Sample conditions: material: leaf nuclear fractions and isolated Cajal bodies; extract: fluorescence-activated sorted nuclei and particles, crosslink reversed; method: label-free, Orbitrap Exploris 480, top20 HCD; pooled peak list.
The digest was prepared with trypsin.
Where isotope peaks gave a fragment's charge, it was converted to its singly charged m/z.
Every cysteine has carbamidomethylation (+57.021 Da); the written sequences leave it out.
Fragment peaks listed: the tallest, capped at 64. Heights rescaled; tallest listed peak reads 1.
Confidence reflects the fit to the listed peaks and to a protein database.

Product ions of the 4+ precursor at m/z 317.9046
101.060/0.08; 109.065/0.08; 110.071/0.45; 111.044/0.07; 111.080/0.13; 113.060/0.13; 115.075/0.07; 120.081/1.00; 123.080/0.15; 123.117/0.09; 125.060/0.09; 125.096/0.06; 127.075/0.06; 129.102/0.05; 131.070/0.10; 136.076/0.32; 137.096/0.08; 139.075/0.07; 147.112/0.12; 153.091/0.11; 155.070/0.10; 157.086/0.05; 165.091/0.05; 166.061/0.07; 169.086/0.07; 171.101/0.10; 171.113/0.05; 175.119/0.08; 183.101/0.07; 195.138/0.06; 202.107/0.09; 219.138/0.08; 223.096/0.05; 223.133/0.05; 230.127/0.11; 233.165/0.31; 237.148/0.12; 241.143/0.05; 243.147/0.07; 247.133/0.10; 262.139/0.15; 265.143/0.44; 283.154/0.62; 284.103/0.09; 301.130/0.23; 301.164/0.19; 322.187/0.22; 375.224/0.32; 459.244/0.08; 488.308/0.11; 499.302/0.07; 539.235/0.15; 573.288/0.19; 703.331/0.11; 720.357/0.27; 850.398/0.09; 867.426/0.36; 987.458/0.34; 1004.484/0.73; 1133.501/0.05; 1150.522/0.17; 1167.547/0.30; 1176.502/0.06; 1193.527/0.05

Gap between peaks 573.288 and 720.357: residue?
The residue mass of phenylalanine (F) is 147.068, which matches the gap of 147.069.

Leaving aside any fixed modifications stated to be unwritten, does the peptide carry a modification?
Modifications to report: none.

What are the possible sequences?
{"TYHFFNHFR": "99%"}

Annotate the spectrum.
- imm. F, 120.08
- y7+, 1004.48
- imm. H, 110.07
- y6+, 867.43
- y7-NH3+, 987.46
- imm. Y, 136.08
- y8+, 1167.55
- y5+, 720.36
- internal YH, 301.13
- y2+, 322.19
- y4+, 573.29
- y8-NH3+, 1150.52
- b8-NH3++, 539.24
- y3++, 230.13
- y5-NH3+, 703.33
- y6-NH3+, 850.40
- y3+, 459.24
- y1+, 175.12

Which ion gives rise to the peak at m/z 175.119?
At m/z 175.119 the ion is y1+, which denotes the last residue (R), charge 1+.